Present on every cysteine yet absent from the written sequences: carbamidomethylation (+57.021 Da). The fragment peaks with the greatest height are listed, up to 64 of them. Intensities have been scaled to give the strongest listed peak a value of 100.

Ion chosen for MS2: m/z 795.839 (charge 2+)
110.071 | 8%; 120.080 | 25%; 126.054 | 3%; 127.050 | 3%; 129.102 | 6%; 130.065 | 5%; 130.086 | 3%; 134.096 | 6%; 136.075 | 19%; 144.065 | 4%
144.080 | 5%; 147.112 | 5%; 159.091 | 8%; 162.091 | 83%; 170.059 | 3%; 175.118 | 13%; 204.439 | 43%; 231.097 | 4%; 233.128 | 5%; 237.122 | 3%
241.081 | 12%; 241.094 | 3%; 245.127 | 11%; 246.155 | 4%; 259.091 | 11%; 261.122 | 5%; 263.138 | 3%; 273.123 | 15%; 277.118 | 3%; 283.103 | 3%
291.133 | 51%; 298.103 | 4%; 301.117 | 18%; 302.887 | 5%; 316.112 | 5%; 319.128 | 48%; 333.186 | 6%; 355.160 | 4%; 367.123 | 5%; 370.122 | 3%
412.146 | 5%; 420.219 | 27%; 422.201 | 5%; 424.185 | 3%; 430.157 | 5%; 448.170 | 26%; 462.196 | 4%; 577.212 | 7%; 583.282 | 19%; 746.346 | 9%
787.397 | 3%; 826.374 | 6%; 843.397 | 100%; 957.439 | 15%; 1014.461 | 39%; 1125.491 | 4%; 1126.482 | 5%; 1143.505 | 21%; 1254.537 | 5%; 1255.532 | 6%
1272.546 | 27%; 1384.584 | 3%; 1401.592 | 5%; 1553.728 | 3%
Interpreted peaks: 175.118 y(1) +R, 246.155 y(2) +A, 333.186 y(3) +S, 420.219 y(4) +S, 583.282 y(5) +Y, 746.346 y(6) +Y, 843.397 y(7) +P, 422.201 y(7)^2+, 957.439 y(8) +N, 1014.461 y(9) +G, 1143.505 y(10) +E, 1272.546 y(11) +E, 1401.592 y(12) +E, 319.128 b(2) +(+42.01)-FE, 448.170 b(3) +E, 577.212 b(4) +E, 826.374 y(7)-NH3, 1125.491 y(10)-H2O, 1126.482 y(10)-NH3, 1254.537 y(11)-H2O, 301.117 b(2)-H2O, 430.157 b(3)-H2O, 162.091 a(1), 291.133 a(2), 231.097 int. EE-CO, 233.128 int. PY-CO, 241.081 int. EE-H2O, 259.091 int. EE, 261.122 int. PY, 298.103 int. EEG-H2O, 316.112 int. EEG, 424.185 int. PYY, 120.080 imm F, 136.075 imm Y, 1255.532 y(11)-H2O isotope
Best hit: (+42.01)-FEEEGNPYYSSAR - favoured, 80%

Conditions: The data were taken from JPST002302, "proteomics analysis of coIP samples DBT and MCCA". Sample from Mus musculus. Experimental condition: genotype: wild type; treatment: anti-MCCA antibody pull-down. Proteolysis was carried out with trypsin. Spectra were acquired by HCD fragmentation; the instrument was Q Exactive.